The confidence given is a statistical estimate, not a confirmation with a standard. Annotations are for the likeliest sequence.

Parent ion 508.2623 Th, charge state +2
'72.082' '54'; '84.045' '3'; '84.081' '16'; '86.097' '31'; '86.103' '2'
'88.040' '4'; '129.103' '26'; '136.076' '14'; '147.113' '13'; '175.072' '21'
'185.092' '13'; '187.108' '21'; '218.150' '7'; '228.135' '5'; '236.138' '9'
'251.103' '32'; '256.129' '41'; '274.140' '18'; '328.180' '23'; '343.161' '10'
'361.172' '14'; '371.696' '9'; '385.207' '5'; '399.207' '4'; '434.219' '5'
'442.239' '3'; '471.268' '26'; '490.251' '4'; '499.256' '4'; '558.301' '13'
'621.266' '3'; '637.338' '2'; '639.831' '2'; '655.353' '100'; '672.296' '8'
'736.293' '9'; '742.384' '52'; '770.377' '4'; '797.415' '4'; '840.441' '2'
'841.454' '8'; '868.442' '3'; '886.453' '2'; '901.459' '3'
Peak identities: 471.268 (y5), 236.138 (y5^2), 558.301 (y6 +S), 655.353 (y7 +P), 328.180 (y7^2), 742.384 (y8 +S), 371.696 (y8^2), 841.454 (y9 +V), 175.072 (b2 +SS), 274.140 (b3 +V), 361.172 (b4 +S), 637.338 (y7-H2O), 256.129 (b3-H2O), 343.161 (b4-H2O), 499.256 (p-H2O^2), 185.092 (int(SP)), 187.108 (int(SV)), 72.082 (immonium V)
First choice: SSVSPSPAAGR (0.99)
Modifications: none; Elemental formula: C41H70N14O16; Theoretical neutral mass: 1014.5094 Da; Precursor mass error: +0.6 ppm; Cleavages seen: 5 of 10; Precursor neutral mass: 1014.510 Da

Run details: Taxonomy: Mus musculus. Recorded for this sample: material: nuclear extract; extract: GFP-trap immunoprecipitate. The peptides result from digestion with trypsin. The instrument was Q Exactive HF-X, and the fragmentation method was HCD.